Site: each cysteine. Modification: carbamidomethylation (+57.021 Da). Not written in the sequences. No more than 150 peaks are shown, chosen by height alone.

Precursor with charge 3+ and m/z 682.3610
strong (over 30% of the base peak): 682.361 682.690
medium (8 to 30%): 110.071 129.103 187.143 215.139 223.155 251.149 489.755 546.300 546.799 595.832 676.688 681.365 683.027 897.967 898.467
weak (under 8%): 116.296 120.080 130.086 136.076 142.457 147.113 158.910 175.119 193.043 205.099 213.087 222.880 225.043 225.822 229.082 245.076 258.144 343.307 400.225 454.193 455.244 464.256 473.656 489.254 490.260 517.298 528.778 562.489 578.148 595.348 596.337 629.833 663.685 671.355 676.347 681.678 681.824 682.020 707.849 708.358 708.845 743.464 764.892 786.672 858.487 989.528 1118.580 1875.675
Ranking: {"HLKEYKQEMDLLLQEK": "99%"}
Mods: none
Formula: C91H149N23O28S
Backbone bonds with an ion: 10 of 15
Protein: Zinc finger C4H2 domain-containing protein (ZC4H2, Q9NQZ6)
Residues: 44-59
Measured neutral mass: 2044.061 Da
Fragment matches: 110.071: imm(H); 129.103: y1-H2O; 130.086: y1-NH3; 136.076: imm(Y); 147.113: y1; 223.155: a2; 251.149: b2; 258.144: y2-H2O; 400.225: b6^2; 455.244: b7-H2O^2; 464.256: b7^2; 517.298: y4; 528.778: b8^2; 671.355: b5; 676.347: p-H2O^3; 676.688: p-NH3^3; 682.361: p^3; 682.690: p^3+i; 683.027: p^3+2i; 708.358: b11^2; 743.464: y6; 764.892: b12^2; 858.487: y7; 897.967: y14^2; 898.467: y14^2+i; 989.528: y8; 1118.580: y9

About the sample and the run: Biological source: Homo sapiens. Enzyme used for proteolysis: trypsin. The spectra were recorded with HCD fragmentation.